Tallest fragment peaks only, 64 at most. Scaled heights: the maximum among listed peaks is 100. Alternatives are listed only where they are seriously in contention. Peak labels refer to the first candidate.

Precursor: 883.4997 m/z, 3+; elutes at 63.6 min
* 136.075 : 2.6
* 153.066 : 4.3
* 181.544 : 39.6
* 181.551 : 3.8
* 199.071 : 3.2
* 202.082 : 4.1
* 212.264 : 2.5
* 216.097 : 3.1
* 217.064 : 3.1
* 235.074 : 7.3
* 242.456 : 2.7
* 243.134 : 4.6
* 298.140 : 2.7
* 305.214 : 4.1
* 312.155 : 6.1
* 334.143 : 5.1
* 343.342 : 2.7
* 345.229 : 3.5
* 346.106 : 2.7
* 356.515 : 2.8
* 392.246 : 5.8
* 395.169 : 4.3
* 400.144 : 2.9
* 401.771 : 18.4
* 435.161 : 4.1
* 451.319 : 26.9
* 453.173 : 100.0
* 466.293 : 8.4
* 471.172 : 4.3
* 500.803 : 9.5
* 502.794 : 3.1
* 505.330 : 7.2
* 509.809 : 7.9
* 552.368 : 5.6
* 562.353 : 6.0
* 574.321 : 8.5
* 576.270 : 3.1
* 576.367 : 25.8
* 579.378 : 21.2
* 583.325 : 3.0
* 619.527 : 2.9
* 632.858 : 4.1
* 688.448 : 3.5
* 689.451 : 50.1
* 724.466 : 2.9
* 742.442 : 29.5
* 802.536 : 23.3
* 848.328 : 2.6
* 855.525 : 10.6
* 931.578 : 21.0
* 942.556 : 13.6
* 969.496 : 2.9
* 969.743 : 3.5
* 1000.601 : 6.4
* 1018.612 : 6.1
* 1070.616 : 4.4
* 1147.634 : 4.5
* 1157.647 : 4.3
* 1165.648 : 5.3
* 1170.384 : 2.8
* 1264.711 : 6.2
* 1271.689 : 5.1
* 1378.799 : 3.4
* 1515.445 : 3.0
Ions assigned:
136.075: imm. Y
202.082: internal NS
216.097: internal SQ
217.064: internal SM(ox)-H2O
235.074: internal SM(ox)
243.134: internal LE
305.214: tag ion
334.143: internal SM(ox)V
392.246: b1
451.319: y1
505.330: b2
562.353: y2-NH3
576.367: b3
579.378: y2
689.451: b4
742.442: y3
802.536: b5
855.525: y4
931.578: b6
942.556: y5
1000.601: b7-H2O
1018.612: b7
1070.616: y6
1147.634: b8-H2O
1157.647: y7
1165.648: b8
1264.711: b9
1271.689: y8
Interpretation: (tmtpro)-SLAILESM(ox)VLNSQSLYQK(tmtpro) (confidence 0.99)
PTMs: a TMTpro tag on the N-terminus, oxidation on M8 and a TMTpro tag on K18 | Chemical formula: C105[13C]14H200N24[15N]4O36S | Monoisotopic mass: 2647.4752 Da | Protein match: Engulfment and cell motility protein 2 (Elmo2, Q8BHL5) | Species: Mus musculus | Precursor neutral mass: 2647.477 Da | Order not shown by the fragments: none

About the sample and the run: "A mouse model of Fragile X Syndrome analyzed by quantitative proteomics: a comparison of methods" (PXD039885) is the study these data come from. The sample analysed here came from Mus musculus. Experimental condition: material: cerebellum; tmt mix: wild type and Fmr1 knockout. Protein digestion was performed with trypsin. Note that the data were acquired on Orbitrap Eclipse with HCD fragmentation.